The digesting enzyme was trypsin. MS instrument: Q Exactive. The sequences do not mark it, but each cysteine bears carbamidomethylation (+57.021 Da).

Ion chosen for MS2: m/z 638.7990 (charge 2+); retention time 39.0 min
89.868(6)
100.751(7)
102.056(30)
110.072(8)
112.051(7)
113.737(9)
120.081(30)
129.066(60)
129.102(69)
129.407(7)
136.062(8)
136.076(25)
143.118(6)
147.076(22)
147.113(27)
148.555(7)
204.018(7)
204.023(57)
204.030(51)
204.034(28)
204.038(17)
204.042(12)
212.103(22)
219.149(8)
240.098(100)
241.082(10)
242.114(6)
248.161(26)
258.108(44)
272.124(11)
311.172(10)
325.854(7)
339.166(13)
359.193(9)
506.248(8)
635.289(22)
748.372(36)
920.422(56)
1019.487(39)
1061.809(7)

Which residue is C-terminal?
It is lysine (K).

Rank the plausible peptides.
EQVGDIEEETK
Confidence: 99%

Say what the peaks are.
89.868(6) unassigned
100.751(7) unassigned
102.056(30) a1
110.072(8) unassigned
112.051(7) unassigned
113.737(9) unassigned
120.081(30) unassigned
129.066(60) unassigned
129.102(69) y1-H2O
129.407(7) unassigned
136.062(8) unassigned
136.076(25) unassigned
143.118(6) unassigned
147.076(22) unassigned
147.113(27) y1
148.555(7) unassigned
204.018(7) unassigned
204.023(57) unassigned
204.030(51) unassigned
204.034(28) unassigned
204.038(17) unassigned
204.042(12) unassigned
212.103(22) unassigned
219.149(8) unassigned
240.098(100) b2-H2O
241.082(10) b2-NH3
242.114(6) unassigned
248.161(26) y2
258.108(44) b2
272.124(11) internal VGD
311.172(10) unassigned
325.854(7) unassigned
339.166(13) b3-H2O
359.193(9) y3-H2O
506.248(8) y4
635.289(22) y5
748.372(36) y6
920.422(56) y8
1019.487(39) y9
1061.809(7) unassigned

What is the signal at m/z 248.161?
Peak m/z 248.161 -> y2: the last 2 residues (TK), charge 1+.

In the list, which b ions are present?
b2.